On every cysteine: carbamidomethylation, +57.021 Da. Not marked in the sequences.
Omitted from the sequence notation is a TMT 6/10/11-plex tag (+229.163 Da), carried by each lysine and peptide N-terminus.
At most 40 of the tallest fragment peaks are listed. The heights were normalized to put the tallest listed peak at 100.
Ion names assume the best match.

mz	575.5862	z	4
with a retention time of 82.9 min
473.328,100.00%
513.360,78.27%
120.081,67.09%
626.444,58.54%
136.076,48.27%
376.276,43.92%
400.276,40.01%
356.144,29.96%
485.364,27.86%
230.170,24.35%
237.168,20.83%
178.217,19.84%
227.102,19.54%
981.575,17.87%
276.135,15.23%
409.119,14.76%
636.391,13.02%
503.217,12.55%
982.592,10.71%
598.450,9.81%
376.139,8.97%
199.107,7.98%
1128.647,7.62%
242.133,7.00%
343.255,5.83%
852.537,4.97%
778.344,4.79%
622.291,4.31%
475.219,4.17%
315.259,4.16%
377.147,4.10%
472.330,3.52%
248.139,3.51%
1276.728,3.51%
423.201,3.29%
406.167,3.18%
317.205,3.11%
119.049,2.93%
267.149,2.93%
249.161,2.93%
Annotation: 120.08 (imm F), 136.08 (imm Y), 199.11 (internal PE-CO), 227.10 (internal PE), 230.17 (whole tag), 237.17 (y2++), 248.14 (internal FQ-CO), 276.14 (internal FQ), 315.26 (a1), 343.26 (b1), 356.14 (internal PEE), 376.28 (y1), 400.28 (b2), 423.20 (internal FFQ), 473.33 (y2), 485.36 (a3), 503.22 (internal PEEF), 513.36 (b3), 598.45 (a4), 626.44 (b4), 636.39 (y3), 778.34 (internal PEEFFQ), 852.54 (b6), 981.58 (b7), 1128.65 (b8)
Matches:
  LGLIPEEFFQFLYPK, probability 0.99
Formula: C109[13C]8H173N19[15N]2O26; Monoisotopic mass: 2298.3070 Da; Precursor error: +3.8 ppm; Cleavages seen: 10 of 14; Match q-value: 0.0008; From protein: ATP synthase peripheral stalk subunit b, mitochondrial (Atp5pb, Q9CQQ7); Order taken from the database: P5-E6, F9-L12

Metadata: Sample organism: Mus musculus. The study asks what unique and redundant roles obscurin and its homolog Obsl1 play in skeletal muscle, using obscurin knockout, muscle-specific Obsl1 knockout and double knockout mice. Tibialis anterior and soleus muscle proteomes were compared between control and knockout genotypes using isobaric labelling with all genotypes multiplexed in one set per muscle. Experimental condition: run type: fraction series; material: soleus muscle. The proteins were cleaved with trypsin. MS2 spectra: HCD, acquired on LTQ Orbitrap Elite.